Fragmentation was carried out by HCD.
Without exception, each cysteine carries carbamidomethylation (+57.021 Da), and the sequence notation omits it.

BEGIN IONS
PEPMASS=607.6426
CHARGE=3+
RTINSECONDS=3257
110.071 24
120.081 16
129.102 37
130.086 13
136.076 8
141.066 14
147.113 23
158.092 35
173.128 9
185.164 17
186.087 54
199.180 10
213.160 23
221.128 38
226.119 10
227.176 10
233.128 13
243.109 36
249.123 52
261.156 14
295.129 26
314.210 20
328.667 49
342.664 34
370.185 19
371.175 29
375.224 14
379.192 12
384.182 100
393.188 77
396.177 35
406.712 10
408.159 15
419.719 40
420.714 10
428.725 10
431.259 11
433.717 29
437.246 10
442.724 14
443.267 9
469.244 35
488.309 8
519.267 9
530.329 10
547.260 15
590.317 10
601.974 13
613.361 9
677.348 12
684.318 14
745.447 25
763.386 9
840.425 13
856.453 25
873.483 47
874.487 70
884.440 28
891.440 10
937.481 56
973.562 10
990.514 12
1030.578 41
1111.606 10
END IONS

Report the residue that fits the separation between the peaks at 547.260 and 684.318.
Delta = 137.058; match: histidine (H) (residue mass 137.059).

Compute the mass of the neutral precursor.
1819.906 Da, which is the difference m/z − 1.00728 multiplied by 3.

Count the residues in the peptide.
The peptide has 15 residues.

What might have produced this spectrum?
ERNFHTVPYM(ox)VGINK (firm, 99%)

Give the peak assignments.
110.07,Imm-H
120.08,Imm-F
129.10,y1-H2O+
130.09,y1-NH3+
136.08,Imm-Y
147.11,y1+
261.16,y2+
342.66,b5++
384.18,b6-H2O++
393.19,b6++
408.16,int(PYM(ox))
420.71,y7++
431.26,y4+
433.72,b7-H2O++
437.25,y8-CH4SO++
442.72,b7++
469.24,y8++
519.27,a4+
530.33,y5+
547.26,b4+
601.97,precursor-NH3+++
684.32,b5+
840.43,y7+
873.48,y8-CH4SO+
884.44,b7+
937.48,y8+

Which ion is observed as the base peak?
m/z 384.182 represents b6-H2O++, namely the first 6 residues (ERNFHT), charge 2+ after loss of water.

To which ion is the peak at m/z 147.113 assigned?
m/z 147.113 corresponds to y1+, i.e. the last residue (K), charge 1+.

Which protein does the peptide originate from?
Liver carboxylesterase 1 (CES1, P23141), residues 338 to 352.